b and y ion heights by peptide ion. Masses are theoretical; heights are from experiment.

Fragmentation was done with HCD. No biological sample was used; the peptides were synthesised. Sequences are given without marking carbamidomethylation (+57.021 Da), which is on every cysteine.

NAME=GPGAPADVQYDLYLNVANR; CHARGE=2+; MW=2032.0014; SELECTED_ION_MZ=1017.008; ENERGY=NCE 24
#m/e;Abund;annotation
283.1401;259;b4
289.1619;37;y2
360.1990;148;y3
451.2299;74;b6
459.2674;37;y4
566.2569;111;b7
573.3104;111;y5
665.3253;111;b8
686.3944;111;y6
793.3839;74;b9
849.4577;111;y7
875.9416;1000;y15²⁺
911.4601;74;y16²⁺
939.9709;37;y17²⁺
962.5418;74;y8
1077.5687;74;y9
1240.6321;74;y10
1368.6907;111;y11
1467.7590;74;y12
1750.8759;111;y15
$$$$

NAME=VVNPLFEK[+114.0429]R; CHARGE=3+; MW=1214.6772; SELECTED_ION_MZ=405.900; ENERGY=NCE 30
#m/e;Abund;annotation
175.1190;170;y1
199.1441;240;b2
313.1870;280;b3
347.1876;40;y4²⁺
403.7296;30;y5²⁺
410.2398;130;b4
417.2568;270;y2
452.2560;410;y6²⁺
509.2774;40;y7²⁺
546.2994;310;y3
693.3679;1000;y4
806.4519;250;y5
903.5047;200;y6
$$$$

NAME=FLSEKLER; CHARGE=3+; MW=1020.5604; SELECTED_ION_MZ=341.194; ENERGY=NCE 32
#m/e;Abund;annotation
175.1190;460;y1
261.1598;30;b2
273.1739;170;y4²⁺
304.1616;330;y2
337.6952;60;y5²⁺
381.2112;470;y6²⁺
417.2456;1000;y3
437.7533;80;y7²⁺
545.3406;990;y4
674.3832;290;y5
761.4152;550;y6
$$$$

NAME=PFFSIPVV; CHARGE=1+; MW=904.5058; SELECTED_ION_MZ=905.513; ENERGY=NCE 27
#m/e;Abund;annotation
217.1547;12;y2
245.1284;512;b2
314.2074;442;y3
392.1969;512;b3
427.2915;58;y4
479.2289;1000;b4
592.3130;360;b5
689.3657;47;b6
788.4341;35;b7
$$$$